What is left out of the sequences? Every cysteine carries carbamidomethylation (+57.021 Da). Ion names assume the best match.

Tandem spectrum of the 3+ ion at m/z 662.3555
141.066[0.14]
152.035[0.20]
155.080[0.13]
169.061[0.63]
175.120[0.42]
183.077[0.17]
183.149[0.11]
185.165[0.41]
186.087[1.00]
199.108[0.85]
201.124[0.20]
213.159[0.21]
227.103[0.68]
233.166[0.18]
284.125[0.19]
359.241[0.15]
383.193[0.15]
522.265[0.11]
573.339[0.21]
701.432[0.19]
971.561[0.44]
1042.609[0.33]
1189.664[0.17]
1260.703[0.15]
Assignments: 175.120 (y(1)), 284.125 (int PEG), 359.241 (y(3)), 383.193 (int PEGV), 573.339 (y(5)), 701.432 (y(6)), 971.561 (y(9)), 1042.609 (y(10)), 1189.664 (y(11)), 1260.703 (y(12))
Candidate peptides:
  AAPEGVEAAFAAAQKVDLAR | fairly confident
PTMs: none; Chemical formula: C87H141N25O28; Theoretical neutral mass: 1984.0378 Da; Share of listed intensity explained: 32%; Neutral mass: 1984.045 Da

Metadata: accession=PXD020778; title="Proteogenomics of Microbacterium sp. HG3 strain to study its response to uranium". Derived from Microbacterium sp. Sample conditions: strain: HG3. The protease used was trypsin. Instrument = Q Exactive HF.